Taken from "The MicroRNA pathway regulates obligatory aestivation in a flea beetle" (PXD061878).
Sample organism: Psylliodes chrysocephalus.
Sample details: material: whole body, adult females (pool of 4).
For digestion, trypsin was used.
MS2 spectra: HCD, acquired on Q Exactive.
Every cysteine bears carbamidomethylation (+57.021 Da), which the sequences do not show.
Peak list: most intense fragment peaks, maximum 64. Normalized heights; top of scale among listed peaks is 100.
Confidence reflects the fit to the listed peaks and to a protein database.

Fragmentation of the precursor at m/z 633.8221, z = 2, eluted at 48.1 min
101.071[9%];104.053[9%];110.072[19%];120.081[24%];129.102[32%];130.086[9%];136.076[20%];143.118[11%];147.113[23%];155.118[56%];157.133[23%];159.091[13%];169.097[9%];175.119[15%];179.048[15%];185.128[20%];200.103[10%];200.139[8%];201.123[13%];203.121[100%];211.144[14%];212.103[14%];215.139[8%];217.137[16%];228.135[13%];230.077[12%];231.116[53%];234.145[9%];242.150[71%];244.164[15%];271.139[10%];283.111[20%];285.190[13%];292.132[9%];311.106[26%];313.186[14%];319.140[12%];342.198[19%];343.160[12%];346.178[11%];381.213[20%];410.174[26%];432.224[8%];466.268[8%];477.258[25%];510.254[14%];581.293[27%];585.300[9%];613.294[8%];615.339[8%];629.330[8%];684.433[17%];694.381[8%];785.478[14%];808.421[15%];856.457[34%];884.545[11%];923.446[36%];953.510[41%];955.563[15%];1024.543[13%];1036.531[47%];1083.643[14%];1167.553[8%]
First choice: VMIDNIAEFSK
Certainty: 99%
Alternatives: none found
Formula: C56H91N13O18S
Mass error: -2.3 ppm
Intensity explained: 35%
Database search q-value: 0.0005
Neutral mass: 1265.630 Da
Residues the ladder does not order: V1-M2
Fragment ions: 147.113 y1; 234.145 y2; 381.213 y3; 510.254 y4; 581.293 y5; 694.381 y6; 808.421 y7; 923.446 y8; 1036.531 y9; 231.116 b2; 129.102 y1-H2O; 130.086 y1-NH3; 203.121 a2; 343.160 IDN internal; 104.053 imm. M; 120.081 imm. F
Probably co-isolated: IAGAAVTPIVDLK (2+), giving 185.128 b2; 242.150 b3; 313.186 b4; 684.433 y6; 785.478 y7; 884.545 y8; 1083.643 y11